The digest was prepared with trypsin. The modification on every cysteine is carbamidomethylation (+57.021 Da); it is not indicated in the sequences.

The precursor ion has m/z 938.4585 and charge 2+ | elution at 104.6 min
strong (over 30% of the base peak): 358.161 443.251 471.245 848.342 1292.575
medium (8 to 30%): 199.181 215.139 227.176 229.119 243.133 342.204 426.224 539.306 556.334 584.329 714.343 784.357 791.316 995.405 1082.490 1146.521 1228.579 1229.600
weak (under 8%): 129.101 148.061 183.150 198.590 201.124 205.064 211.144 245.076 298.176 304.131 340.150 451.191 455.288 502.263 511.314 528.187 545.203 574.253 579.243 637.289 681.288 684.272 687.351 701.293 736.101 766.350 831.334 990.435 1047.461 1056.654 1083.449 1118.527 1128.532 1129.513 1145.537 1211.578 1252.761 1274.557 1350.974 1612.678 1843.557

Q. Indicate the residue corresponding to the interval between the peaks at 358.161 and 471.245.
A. Observed difference: 113.084. Matching residue: leucine or isoleucine (L/I). Residue mass: 113.084.

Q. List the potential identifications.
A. LEDLLPLSFGPDQM[+15.9949]GVE - confident

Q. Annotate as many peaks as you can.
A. 148.06 y1; 183.15 int. LP-CO; 199.18 int. LL-CO; 201.12 int. LS; 205.06 int. M[+15.9949]G; 211.14 int. LP; 215.14 a2; 227.18 int. LL; 229.12 y2-H2O; 243.13 b2; 245.08 int. ED; 298.18 int. PLS; 304.13 int. M[+15.9949]GV; 340.15 b3-H2O; 342.20 int. DLL; 358.16 b3; 443.25 a4; 451.19 y4; 471.25 b4; 502.26 int. PLSFG; 545.20 int. PDQM[+15.9949]G; 556.33 a5; 579.24 y5; 584.33 b5; 791.32 y7; 831.33 y8-NH3; 848.34 y8; 995.41 y9; 1228.58 y12-CH4SO; 1274.56 y12-H2O; 1292.58 y12

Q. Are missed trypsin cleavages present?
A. No missed sites.

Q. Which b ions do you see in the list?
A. b2, b3, b4 and b5.